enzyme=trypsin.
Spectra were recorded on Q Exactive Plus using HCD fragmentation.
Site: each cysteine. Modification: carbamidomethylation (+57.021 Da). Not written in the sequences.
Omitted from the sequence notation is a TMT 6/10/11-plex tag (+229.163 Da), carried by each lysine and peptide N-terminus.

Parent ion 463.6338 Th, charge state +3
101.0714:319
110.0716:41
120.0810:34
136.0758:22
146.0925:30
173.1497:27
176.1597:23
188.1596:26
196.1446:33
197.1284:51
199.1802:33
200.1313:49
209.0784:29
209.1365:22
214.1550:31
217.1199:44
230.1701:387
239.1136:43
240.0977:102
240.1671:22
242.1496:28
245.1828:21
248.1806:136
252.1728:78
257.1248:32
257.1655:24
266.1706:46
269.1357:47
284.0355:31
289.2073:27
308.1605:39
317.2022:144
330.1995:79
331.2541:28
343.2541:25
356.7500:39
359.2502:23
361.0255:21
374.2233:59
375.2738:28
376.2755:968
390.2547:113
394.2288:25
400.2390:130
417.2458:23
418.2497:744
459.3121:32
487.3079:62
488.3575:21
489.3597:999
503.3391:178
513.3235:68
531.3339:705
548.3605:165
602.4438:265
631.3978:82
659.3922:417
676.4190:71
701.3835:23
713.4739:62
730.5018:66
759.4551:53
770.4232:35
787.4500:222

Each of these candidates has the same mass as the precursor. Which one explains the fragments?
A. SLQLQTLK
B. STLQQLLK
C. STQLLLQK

Best fit: B
Totals of matched b and y ions: 4 for A, 10 for B and 5 for C.

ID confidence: 99%
Peak identities: 376.28 is y1, 489.36 is y2, 245.18 is y2++, 602.44 is y3, 730.50 is y4, 317.20 is b1, 418.25 is b2, 531.33 is b3, 659.39 is b4, 787.45 is b5, 359.25 is y1-NH3, 713.47 is y4-NH3, 400.24 is b2-H2O, 513.32 is b3-H2O, 770.42 is b5-NH3, 289.21 is a1, 390.25 is a2, 503.34 is a3, 631.40 is a4, 759.46 is a5, 214.16 is int LQ-CO, 242.15 is int LQ, 257.12 is int QQ, 101.07 is Imm-Q, 230.17 is whole tag